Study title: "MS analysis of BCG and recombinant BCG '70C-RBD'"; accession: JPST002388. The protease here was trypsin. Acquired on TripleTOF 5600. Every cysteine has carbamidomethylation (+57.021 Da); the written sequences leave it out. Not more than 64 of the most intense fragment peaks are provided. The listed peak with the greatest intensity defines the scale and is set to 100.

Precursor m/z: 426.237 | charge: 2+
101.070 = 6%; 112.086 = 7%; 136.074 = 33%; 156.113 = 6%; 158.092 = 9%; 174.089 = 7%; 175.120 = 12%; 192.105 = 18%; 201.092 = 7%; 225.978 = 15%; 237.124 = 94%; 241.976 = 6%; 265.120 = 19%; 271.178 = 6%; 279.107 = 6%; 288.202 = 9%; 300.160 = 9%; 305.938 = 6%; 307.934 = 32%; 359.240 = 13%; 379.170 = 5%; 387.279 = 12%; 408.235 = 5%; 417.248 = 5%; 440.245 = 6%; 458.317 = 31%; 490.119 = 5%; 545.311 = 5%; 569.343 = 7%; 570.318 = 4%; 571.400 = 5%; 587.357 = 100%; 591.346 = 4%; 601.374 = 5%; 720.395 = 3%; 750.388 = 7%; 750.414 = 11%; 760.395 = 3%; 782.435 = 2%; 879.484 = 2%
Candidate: TYEAVIR, 0.90
Chemical formula: C38H62N10O12
Monoisotopic mass: 850.4549 Da
Matched intensity: 65%
Cleavages seen: 6 of 6
Precursor neutral mass: 850.459 Da
Residues whose order the peaks leave open: none
Peak assignments: 175.120 y1, 288.202 y2, 387.279 y3, 458.317 y4, 587.357 y5, 750.414 y6, 265.120 b2, 158.092 y1-NH3, 271.178 y2-NH3, 569.343 y5-H2O, 570.318 y5-NH3, 237.124 a2, 300.160 internal EAV, 136.074 Imm-Y